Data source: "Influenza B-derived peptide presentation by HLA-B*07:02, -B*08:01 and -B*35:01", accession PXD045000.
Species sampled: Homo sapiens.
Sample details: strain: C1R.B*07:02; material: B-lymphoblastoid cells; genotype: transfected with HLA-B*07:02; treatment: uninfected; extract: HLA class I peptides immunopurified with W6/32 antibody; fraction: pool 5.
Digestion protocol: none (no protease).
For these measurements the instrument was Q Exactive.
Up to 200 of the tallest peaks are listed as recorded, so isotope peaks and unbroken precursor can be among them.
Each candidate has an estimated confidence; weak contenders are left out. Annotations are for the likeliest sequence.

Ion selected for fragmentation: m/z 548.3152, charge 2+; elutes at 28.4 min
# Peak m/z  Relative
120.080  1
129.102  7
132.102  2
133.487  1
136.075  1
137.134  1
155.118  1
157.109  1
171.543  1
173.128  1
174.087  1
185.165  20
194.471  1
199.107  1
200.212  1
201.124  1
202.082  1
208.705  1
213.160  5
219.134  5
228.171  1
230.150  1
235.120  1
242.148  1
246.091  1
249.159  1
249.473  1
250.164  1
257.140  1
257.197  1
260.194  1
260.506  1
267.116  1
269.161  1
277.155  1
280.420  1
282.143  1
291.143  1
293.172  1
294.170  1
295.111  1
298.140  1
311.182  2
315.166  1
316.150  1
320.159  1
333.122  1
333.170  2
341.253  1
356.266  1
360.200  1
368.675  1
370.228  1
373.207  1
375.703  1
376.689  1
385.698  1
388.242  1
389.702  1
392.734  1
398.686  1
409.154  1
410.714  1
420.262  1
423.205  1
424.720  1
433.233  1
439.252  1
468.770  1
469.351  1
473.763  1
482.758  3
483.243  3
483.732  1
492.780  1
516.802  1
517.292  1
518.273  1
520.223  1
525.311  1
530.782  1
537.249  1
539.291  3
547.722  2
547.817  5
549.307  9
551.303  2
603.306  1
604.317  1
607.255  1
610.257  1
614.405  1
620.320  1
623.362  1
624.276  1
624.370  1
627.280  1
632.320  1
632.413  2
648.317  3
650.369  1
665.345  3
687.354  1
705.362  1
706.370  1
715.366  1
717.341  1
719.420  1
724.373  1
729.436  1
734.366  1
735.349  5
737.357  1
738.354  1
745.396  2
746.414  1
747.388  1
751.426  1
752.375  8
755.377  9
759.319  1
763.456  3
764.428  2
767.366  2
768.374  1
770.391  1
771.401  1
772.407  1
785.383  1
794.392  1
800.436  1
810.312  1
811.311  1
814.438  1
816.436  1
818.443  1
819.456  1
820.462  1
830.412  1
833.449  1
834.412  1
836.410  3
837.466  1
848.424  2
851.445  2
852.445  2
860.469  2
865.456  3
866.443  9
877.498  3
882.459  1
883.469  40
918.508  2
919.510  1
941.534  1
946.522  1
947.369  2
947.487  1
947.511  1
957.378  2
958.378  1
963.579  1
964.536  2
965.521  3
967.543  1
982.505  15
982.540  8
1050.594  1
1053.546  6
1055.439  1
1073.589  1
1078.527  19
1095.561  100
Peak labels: y1 132.102 | y2 219.134 | y5 627.280 | y6 755.377 | y7 883.469 | y8 982.540 | b2 213.160 | b3 341.253 | b4 469.351 | b5 632.413 | b6 763.456 | b7 877.498 | b7 2+ 439.252 | b8 964.536 | y2-H2O 201.124 | y3-H2O 315.166 | y3-NH3 316.150 | y5-NH3 610.257 | y6-NH3 738.354 | y7-H2O 865.456 | y7-NH3 866.443 | y7-H2O 2+ 433.233 | y8-NH3 965.521 | b5-H2O 614.405 | b7-NH3 860.469 | b8-H2O 946.522 | b8-NH3 947.511 | b8-H2O 2+ 473.763 | a2 185.165 | int(MNS) 333.122 | int(VKK) 356.266 | int(YMN) 409.154 | int(KKY) 420.262 | int(KYM) 423.205 | int(KYMN) 537.249 | int(KKYM) 551.303 | Y immonium 136.075
Proposed peptide: LVKKYMNSL (99%)
Elemental formula: C50H86N12O13S; Calculated monoisotopic mass: 1094.6158 Da; Precursor error: +0.0 ppm; Bond coverage: 8 of 8; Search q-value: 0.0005; Species: Homo sapiens; Observed mass: 1094.616 Da